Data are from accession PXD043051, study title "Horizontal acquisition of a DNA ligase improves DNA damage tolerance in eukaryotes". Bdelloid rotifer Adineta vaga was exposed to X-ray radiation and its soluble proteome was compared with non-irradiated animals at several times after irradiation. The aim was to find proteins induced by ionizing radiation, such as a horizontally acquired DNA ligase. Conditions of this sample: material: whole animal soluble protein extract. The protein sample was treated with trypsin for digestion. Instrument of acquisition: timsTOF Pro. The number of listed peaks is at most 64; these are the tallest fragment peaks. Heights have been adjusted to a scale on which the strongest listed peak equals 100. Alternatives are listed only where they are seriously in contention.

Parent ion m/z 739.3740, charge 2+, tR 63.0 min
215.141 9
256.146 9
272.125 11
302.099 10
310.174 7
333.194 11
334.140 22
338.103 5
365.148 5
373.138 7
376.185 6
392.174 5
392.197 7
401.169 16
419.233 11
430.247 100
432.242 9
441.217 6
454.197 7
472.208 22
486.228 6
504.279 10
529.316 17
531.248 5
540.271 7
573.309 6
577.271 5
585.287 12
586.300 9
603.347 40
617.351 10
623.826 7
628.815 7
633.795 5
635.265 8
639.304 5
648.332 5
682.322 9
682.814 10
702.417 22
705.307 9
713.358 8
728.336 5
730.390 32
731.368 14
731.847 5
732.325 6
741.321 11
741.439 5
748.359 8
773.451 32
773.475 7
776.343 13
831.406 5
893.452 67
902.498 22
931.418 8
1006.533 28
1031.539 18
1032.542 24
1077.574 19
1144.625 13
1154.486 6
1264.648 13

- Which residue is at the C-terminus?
  Residue: arginine (R).

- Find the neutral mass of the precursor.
  Take the m/z, subtract 1.00728, multiply what remains by 2, and you get 1476.733 Da.

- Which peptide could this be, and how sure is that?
  FGEIEEAVVITDR - 90%

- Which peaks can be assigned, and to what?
  504.279: y4
603.347: y5
702.417: y6
773.451: y7
902.498: y8
1031.539: y9
1144.625: y10
334.140: b3
705.307: b6
776.343: b7
628.815: y11-NH3++

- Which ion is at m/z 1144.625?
  The identity of the m/z 1144.625 peak is y10: the last 10 residues (IEEAVVITDR), charge 1+.